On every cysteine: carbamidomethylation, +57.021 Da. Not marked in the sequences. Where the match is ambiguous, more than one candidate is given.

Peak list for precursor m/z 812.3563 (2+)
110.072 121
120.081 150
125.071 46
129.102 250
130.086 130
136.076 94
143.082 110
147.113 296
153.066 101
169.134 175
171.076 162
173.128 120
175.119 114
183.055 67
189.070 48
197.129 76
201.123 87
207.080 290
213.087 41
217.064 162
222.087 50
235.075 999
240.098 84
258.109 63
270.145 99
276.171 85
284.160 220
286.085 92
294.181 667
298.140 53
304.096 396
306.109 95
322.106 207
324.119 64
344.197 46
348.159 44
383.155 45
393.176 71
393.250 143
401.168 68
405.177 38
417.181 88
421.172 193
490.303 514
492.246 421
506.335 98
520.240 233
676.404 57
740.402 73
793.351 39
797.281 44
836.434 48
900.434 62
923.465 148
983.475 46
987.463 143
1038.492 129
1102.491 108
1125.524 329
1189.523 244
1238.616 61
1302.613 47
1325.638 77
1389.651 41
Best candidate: M[Oxidation]SSLSDSCSM[Oxidation]LVFK
Certainty: 99%
Lower-ranked matches: none
Molecular formula: C66H110N16O25S3
Error: -0.6 ppm
Matched intensity: 63%
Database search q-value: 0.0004
Precursor neutral mass: 1622.698 Da
Ions assigned:
110.072 121 ?
120.081 150 Imm-F
125.071 46 ?
129.102 250 y1-H2O
130.086 130 y1-NH3
136.076 94 ?
143.082 110 ?
147.113 296 y1
153.066 101 ?
169.134 175 ?
171.076 162 b2-CH4SO
173.128 120 SL-CO internal
175.119 114 ?
183.055 67 ?
189.070 48 ?
197.129 76 ?
201.123 87 SL internal
207.080 290 a2
213.087 41 ?
217.064 162 b2-H2O
222.087 50 ?
235.075 999 b2
240.098 84 ?
258.109 63 b3-CH4SO
270.145 99 ?
276.171 85 y2-H2O
284.160 220 ?
286.085 92 ?
294.181 667 y2
298.140 53 ?
304.096 396 b3-H2O
306.109 95 ?
322.106 207 b3
324.119 64 ?
344.197 46 ?
348.159 44 SM[Oxidation]L internal
383.155 45 ?
393.176 71 ?
393.250 143 y3
401.168 68 ?
405.177 38 ?
417.181 88 b4-H2O
421.172 193 ?
490.303 514 ?
492.246 421 ?
506.335 98 y4
520.240 233 ?
676.404 57 y6-CH4SO
740.402 73 y6
793.351 39 ?
797.281 44 ?
836.434 48 y7-CH4SO
900.434 62 y7
923.465 148 y8-CH4SO
983.475 46 ?
987.463 143 y8
1038.492 129 y9-CH4SO
1102.491 108 y9
1125.524 329 y10-CH4SO
1189.523 244 y10
1238.616 61 y11-CH4SO
1302.613 47 y11
1325.638 77 y12-CH4SO
1389.651 41 y12

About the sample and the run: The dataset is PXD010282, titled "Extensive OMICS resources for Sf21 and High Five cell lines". Species in the dataset: Spodoptera frugiperda and Trichoplusia ni. Conditions of this sample: strain: Sf21; material: cells; extract: tryptic peptides, high pH reversed-phase prefractionated; method: MaxQuant Andromeda peak list, HCD FTMS. The peptides come from proteins digested with trypsin. Where isotope peaks gave a fragment's charge, it was converted to its singly charged m/z.